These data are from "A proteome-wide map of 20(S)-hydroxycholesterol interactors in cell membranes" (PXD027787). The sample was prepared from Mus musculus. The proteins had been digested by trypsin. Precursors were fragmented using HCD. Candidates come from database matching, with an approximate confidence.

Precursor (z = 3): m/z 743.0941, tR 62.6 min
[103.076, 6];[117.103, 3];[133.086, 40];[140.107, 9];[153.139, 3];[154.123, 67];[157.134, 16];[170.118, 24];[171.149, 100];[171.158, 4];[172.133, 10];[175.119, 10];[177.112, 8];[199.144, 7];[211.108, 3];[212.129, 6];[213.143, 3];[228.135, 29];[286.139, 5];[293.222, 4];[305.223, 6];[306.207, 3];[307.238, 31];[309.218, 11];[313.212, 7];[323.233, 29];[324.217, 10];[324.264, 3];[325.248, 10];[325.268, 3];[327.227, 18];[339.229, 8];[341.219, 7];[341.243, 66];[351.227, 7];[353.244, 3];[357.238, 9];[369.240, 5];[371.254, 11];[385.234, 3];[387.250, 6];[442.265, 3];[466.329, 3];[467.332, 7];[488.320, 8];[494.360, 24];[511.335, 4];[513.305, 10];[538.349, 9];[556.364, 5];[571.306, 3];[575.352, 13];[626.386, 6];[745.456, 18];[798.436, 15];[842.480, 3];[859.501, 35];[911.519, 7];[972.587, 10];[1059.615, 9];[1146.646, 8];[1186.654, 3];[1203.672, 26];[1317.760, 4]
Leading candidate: VQITAIGDILGSSINGLSSLIR (confidence 0.99)
Modified residues: none | Elemental formula: C97H171N27O32 | Precursor error: +1.0 ppm | Intensity explained: 27% | Backbone bonds with an ion: 16 of 21 | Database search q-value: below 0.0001 | Species: Mus musculus | Observed mass: 2226.260 Da | Residues the ladder does not order: V1-Q2, G7-D8, G16-L17, S19-I21
Matched peaks:
* 859.501 = y8
* 228.135 = b2
* 1203.672 = y12
* 745.456 = y7
* 798.436 = b8
* 575.352 = y5
* 972.587 = y9
* 513.305 = b5
* 175.119 = y1
* 1059.615 = y10
* 488.320 = y4
* 1146.646 = y11
* 911.519 = b9
* 341.219 = b3
* 626.386 = b6
* 286.139 = internal IGD
* 211.108 = b2-NH3
* 1186.654 = y12-NH3
* 442.265 = b4
* 842.480 = y8-NH3